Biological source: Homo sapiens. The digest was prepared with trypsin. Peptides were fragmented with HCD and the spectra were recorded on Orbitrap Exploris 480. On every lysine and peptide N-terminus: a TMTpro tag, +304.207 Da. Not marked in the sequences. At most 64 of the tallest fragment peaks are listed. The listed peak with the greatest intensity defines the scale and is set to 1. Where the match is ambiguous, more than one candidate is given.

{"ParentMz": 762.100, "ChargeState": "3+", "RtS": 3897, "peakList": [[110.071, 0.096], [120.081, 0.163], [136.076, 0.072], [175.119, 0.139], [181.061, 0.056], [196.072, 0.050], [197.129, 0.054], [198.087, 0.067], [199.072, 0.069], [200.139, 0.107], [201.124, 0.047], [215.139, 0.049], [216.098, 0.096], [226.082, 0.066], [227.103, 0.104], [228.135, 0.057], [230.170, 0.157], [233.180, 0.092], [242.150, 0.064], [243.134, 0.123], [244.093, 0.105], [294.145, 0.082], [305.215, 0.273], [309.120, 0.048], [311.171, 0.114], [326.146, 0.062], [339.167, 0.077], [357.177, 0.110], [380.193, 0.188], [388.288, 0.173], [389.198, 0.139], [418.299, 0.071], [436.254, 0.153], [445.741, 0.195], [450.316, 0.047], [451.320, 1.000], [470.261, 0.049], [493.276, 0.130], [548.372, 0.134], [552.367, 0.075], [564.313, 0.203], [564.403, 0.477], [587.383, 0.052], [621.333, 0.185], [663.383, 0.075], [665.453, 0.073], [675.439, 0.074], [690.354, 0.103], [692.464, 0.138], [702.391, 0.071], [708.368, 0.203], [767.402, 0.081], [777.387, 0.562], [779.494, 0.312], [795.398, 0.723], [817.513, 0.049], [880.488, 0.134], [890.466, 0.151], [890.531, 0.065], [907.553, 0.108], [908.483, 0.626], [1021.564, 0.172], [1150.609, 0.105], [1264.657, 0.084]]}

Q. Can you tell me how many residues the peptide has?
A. The peptide is 16 residues long.

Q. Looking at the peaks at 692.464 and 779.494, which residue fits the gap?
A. Gap 87.030: serine (S), residue mass 87.032.

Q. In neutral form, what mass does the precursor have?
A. From (m/z − 1.00728) × 3 we get 2283.278 Da.

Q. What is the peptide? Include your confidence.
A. MGAGSSIIENLQSQLK
Reliability: 0.99
Next best: none in contention

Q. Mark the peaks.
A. internal QS-H2O = 198.087; internal NL-CO = 200.139; internal SI = 201.124; internal IE-CO = 215.139; internal QS = 216.098; internal EN-H2O = 226.082; internal NL = 228.135; internal LQ = 242.150; internal IE = 243.134; internal EN = 244.093; intact tag = 305.215; internal IEN-H2O = 339.167; internal IEN = 357.177; b1 = 436.254; y1 = 451.320; internal IIEN = 470.261; b2 = 493.276; b3 = 564.313; y2 = 564.403; b4 = 621.333; y3-NH3 = 675.439; b5-H2O = 690.354; y3 = 692.464; b5 = 708.368; a6 = 767.402; b6-H2O = 777.387; y4 = 779.494; b6 = 795.398; a7 = 880.488; b7-H2O = 890.466; y5-NH3 = 890.531; y5 = 907.553; b7 = 908.483; b8 = 1021.564; b9 = 1150.609; b10 = 1264.657

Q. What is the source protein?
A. TATA element modulatory factor (TMF1, P82094), residues 979 to 994.